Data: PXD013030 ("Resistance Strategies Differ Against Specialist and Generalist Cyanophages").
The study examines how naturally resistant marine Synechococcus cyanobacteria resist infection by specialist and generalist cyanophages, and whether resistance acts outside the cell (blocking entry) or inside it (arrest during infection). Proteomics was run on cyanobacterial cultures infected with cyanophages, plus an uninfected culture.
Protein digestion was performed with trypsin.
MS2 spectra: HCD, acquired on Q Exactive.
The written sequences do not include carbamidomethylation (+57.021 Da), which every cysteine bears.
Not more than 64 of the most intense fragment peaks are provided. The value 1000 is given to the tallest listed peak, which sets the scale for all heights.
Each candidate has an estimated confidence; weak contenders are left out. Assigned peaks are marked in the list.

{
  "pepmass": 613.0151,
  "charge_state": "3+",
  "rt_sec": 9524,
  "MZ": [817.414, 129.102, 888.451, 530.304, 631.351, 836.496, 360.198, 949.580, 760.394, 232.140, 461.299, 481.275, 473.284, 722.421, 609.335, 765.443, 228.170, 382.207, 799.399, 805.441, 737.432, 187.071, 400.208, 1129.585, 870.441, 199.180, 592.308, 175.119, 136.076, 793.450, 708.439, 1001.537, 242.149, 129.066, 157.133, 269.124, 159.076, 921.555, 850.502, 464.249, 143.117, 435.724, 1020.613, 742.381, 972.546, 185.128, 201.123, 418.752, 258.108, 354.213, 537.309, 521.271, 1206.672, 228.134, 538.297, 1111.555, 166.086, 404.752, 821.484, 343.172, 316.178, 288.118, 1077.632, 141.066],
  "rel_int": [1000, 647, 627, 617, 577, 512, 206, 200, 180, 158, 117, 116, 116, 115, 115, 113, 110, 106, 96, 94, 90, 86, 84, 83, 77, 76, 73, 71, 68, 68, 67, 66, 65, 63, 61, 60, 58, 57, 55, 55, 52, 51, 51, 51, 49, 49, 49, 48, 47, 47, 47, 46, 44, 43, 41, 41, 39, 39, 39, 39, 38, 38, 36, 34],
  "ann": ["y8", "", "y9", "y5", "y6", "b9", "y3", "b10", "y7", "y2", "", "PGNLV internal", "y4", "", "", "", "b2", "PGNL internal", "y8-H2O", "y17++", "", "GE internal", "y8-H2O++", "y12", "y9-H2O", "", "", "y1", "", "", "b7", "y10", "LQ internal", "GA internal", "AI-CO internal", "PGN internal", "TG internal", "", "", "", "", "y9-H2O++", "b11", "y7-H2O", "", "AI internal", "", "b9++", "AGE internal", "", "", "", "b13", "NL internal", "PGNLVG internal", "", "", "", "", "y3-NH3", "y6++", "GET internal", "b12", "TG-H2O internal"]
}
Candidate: VKPGNLVGAIAGETGLQGR
Reliability: confident, 98%
Close rivals: none in contention
Chemical formula: C79H137N25O25; Monoisotopic mass: 1836.0217 Da; Precursor error: +0.9 ppm; Explained intensity: 75%; Bond coverage: 12 of 18; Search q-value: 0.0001